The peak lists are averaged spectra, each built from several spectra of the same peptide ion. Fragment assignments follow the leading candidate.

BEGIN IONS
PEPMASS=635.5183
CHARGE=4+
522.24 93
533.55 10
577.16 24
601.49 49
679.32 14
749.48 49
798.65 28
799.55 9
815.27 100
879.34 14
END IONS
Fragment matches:
- y4, 522.24
- y6, 749.48
- b7, 815.27
Best hit: KNDNNNDDIS(+79.97)EHDAKNIEMSR
Reliability: tentative, 55%

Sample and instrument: This sample is of Plasmodium falciparum origin. Fragmentation: CID. The fragment scans are low resolution (about ±0.5 m/z).